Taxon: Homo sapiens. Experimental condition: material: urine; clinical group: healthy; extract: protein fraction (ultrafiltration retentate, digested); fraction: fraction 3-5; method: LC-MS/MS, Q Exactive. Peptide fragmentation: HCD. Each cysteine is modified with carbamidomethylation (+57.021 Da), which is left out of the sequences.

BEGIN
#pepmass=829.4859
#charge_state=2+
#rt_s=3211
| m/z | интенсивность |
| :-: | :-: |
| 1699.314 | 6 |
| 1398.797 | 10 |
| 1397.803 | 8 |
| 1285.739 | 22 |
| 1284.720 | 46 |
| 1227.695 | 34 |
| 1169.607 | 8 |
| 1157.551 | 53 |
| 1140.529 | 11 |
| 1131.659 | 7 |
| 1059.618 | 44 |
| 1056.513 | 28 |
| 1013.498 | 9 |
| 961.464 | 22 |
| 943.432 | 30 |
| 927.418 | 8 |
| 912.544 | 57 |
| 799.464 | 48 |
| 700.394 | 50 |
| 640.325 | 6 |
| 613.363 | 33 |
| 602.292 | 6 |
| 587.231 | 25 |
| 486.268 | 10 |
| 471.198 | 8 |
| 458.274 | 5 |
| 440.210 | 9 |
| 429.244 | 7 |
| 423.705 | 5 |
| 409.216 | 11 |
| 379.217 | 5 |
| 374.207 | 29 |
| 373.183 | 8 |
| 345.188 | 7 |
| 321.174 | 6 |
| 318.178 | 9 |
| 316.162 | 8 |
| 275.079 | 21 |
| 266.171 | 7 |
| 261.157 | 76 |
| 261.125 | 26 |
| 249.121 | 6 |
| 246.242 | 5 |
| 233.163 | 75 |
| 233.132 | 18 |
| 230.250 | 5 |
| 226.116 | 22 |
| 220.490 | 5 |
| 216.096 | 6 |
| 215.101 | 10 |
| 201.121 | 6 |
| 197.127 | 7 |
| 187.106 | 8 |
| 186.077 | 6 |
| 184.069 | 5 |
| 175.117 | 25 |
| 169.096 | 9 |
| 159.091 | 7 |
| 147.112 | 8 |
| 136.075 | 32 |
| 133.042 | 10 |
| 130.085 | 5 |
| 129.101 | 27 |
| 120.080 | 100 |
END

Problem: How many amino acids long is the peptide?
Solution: The peptide is 15 residues long.

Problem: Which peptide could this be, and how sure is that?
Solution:
1. FLLGPAFLVSPVLER (prob. 99%)

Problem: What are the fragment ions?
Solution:
175.117: y1
613.363: y5
700.394: y6
799.464: y7
912.544: y8
1059.618: y9
1227.695: y11
1284.720: y12
1397.803: y13
261.157: b2
233.163: a2
169.096: int(PA)
187.106: int(VS)
197.127: int(PV)
226.116: int(GPA)
316.162: int(PAF)
373.183: int(GPAF)
429.244: int(PAFL)
120.080: imm(F)
1398.797: y13 isotope

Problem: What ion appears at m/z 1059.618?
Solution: m/z 1059.618 corresponds to y9, i.e. the last 9 residues (FLVSPVLER), charge 1+.